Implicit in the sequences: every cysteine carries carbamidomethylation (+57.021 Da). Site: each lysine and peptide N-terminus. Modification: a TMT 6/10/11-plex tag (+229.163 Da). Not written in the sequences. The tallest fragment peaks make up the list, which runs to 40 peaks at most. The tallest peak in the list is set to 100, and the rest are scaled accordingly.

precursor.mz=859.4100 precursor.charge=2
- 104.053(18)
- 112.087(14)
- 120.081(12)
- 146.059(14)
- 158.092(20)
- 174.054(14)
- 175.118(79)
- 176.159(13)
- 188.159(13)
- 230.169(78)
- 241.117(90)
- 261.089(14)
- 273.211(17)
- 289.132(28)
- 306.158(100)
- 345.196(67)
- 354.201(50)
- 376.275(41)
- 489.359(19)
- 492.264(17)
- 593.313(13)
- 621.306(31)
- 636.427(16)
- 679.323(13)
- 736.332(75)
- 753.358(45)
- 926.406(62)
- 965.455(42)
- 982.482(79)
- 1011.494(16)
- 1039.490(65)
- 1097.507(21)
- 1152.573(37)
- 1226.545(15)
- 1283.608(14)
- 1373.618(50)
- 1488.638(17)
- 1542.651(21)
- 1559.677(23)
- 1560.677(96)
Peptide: DFEDW[Trp->Kynurenin]LLMEMR
Estimated confidence: good, 90%
PTMs: oxidation to kynurenine on W5
Mass error: +0.0 ppm
Explained intensity: 67%
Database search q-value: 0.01
Measured neutral mass: 1716.805 Da
Assigned peaks:
175.118 → y1
306.158 → y2
679.323 → y5
982.482 → y7
1097.507 → y8
1226.545 → y9
1373.618 → y10
345.196 → b1
492.264 → b2
621.306 → b3
736.332 → b4
926.406 → b5
1039.490 → b6
1152.573 → b7
1283.608 → b8
158.092 → y1-NH3
289.132 → y2-NH3
965.455 → y7-NH3
593.313 → a3
1011.494 → a6
261.089 → internal ME
104.053 → immonium M
112.087 → immonium R-NH3
120.081 → immonium F
230.169 → tag ion

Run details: Sample from Nematostella vectensis. Conditions of this sample: material: decellularized mesoglea (extracellular matrix). The protein sample was treated with trypsin for digestion. Source instrument: Q Exactive.